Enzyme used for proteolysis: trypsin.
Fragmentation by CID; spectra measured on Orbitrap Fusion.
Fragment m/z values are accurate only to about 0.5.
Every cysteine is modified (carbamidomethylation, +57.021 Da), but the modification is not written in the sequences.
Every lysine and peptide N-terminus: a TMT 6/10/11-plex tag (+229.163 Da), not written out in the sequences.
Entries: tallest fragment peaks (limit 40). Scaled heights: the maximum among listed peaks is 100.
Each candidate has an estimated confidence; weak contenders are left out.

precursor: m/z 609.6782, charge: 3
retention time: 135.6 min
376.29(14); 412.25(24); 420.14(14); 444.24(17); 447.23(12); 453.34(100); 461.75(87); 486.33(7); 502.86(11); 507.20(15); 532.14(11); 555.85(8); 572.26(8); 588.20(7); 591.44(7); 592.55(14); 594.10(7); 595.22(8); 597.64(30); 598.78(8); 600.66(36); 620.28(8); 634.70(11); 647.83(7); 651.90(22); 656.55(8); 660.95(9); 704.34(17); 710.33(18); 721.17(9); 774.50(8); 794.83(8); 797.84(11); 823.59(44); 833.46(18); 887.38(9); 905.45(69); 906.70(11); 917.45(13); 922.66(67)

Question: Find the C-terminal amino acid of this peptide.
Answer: Arginine, i.e. R.

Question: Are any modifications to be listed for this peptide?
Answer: No, none.

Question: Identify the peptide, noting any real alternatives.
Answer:
* GYLFLVPSTISSASR [almost certain]

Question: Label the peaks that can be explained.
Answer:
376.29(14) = unknown; 412.25(24) = b5 2+; 420.14(14) = y4; 444.24(17) = y9-H2O 2+; 447.23(12) = unknown; 453.34(100) = y9 2+; 461.75(87) = b6 2+; 486.33(7) = unknown; 502.86(11) = y10 2+; 507.20(15) = y5; 532.14(11) = unknown; 555.85(8) = unknown; 572.26(8) = unknown; 588.20(7) = unknown; 591.44(7) = unknown; 592.55(14) = unknown; 594.10(7) = unknown; 595.22(8) = b9-H2O 2+; 597.64(30) = unknown; 598.78(8) = unknown; 600.66(36) = unknown; 620.28(8) = y6; 634.70(11) = unknown; 647.83(7) = unknown; 651.90(22) = b10-H2O 2+; 656.55(8) = unknown; 660.95(9) = b10 2+; 704.34(17) = b11 2+ or y7-NH3; 710.33(18) = b4; 721.17(9) = unknown; 774.50(8) = b13-H2O 2+; 794.83(8) = unknown; 797.84(11) = unknown; 823.59(44) = b5; 833.46(18) = unknown; 887.38(9) = y9-H2O; 905.45(69) = y9; 906.70(11) = unknown; 917.45(13) = unknown; 922.66(67) = b6

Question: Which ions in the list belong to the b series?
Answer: b4, b5, b6 and b10.